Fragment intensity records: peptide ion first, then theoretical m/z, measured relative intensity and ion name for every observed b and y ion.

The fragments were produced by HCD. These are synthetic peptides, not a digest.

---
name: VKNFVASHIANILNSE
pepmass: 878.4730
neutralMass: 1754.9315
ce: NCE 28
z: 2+
MZ: [647.867,761.430,591.325,704.409,1294.727,1407.811,804.946,349.135,235.092,462.219,996.562,1067.600,1181.643,228.171,588.350,1168.596,342.214,659.388,883.478,1097.559,1267.664,1528.775,489.282,575.304,746.420,760.384,828.939,1010.527,1414.733,148.060,873.468]
RelativeIntensity: [1.00,0.85,0.80,0.75,0.70,0.50,0.45,0.40,0.30,0.30,0.30,0.30,0.30,0.25,0.20,0.20,0.15,0.15,0.15,0.15,0.15,0.15,0.10,0.10,0.10,0.10,0.10,0.10,0.10,0.05,0.05]
label: ["b12++","b14++","b11++","b13++","b12","b13","b15++","y3","y2","y4","b9","b10","b11","b2","b5","y11","b3","b6","b8","y10","y12","y14","b4","y5","b7","y7","y15++","y9","y13","y1","y8"]

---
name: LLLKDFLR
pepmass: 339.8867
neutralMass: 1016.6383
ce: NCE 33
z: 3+
MZ: [550.298,678.393,435.271,175.119,791.477,339.700,288.203,227.175,396.242]
RelativeIntensity: [1.00,0.74,0.63,0.25,0.16,0.13,0.08,0.07,0.04]
label: ["y4","y5","y3","y1","y6","y5++","y2","b2","y6++"]

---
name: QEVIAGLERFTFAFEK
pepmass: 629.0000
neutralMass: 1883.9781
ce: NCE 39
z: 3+
MZ: [147.113,276.155,423.224,708.370,258.108,494.261,672.851,764.912,641.329,357.177,523.277,1415.732,814.446,889.445,1344.695,742.377,644.340,1045.547,1174.589,470.261,587.798]
RelativeIntensity: [1.00,0.56,0.55,0.55,0.40,0.31,0.30,0.24,0.21,0.18,0.17,0.11,0.08,0.07,0.07,0.06,0.03,0.03,0.03,0.02,0.02]
label: ["y1","y2","y3","y12++","b2","y4","y11++","y13++","y5","b3","y8++","y12","y14++","y7","y11","y6","y10++","y8","y9","b4","y9++"]

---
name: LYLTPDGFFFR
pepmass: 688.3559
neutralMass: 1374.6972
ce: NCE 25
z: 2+
MZ: [885.425,277.155,986.473,1099.557,491.286,390.239,443.216,493.740,673.346,788.373,469.256,631.814,1262.620,175.119,322.187,550.282]
RelativeIntensity: [1.00,0.71,0.36,0.34,0.26,0.24,0.24,0.10,0.09,0.03,0.02,0.02,0.02,0.01,0.01,0.01]
label: ["y7","b2","y8","y9","b4","b3","y7++","y8++","y5","y6","y3","y10++","y10","y1","y2","y9++"]